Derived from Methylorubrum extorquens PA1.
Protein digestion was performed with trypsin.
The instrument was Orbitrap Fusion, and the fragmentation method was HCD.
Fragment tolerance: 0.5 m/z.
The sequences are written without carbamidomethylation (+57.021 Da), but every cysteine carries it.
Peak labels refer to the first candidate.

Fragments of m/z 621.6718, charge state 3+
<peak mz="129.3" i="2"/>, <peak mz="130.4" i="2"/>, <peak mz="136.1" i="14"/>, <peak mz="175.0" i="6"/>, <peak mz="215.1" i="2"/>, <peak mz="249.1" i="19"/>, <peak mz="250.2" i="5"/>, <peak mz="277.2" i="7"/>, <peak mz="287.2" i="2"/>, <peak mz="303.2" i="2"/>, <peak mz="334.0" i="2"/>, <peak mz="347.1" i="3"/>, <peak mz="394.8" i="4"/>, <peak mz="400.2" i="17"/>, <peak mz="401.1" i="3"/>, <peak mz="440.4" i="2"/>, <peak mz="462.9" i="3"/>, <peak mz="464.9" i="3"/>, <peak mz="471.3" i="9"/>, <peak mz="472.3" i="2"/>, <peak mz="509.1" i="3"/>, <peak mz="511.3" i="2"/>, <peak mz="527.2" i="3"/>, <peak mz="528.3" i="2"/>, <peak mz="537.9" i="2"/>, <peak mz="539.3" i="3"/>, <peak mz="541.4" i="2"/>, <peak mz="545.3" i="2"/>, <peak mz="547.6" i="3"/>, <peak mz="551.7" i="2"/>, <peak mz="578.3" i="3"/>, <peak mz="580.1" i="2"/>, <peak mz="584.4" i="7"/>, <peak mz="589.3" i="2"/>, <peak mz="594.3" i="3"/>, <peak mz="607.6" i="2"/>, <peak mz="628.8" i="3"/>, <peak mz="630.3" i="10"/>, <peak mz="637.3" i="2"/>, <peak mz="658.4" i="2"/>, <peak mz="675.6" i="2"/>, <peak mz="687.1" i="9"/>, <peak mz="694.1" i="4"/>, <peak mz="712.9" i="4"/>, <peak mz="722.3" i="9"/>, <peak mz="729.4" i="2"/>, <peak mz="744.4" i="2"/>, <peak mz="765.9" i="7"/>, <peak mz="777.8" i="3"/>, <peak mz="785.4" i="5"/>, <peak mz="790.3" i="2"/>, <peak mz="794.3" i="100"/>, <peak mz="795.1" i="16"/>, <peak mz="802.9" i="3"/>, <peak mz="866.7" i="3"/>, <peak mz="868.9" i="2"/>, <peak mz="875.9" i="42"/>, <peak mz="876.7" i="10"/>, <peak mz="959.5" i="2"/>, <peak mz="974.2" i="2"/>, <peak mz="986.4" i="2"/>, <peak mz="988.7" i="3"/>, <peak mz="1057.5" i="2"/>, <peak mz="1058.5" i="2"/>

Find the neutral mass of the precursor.
1861.994 Da, from (m/z − 1.00728) × 3.

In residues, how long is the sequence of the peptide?
It contains 17 residues.

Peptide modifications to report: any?
No, there is none to report.

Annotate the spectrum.
imm. Y	136.1
y1	175.0
a2	249.1
b2	277.2
y10++	594.3
y11++	630.3
y13++	722.3
y15++	794.3
y16++	875.9

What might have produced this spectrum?
IYGSALAIGETVEEVRR, probability 0.99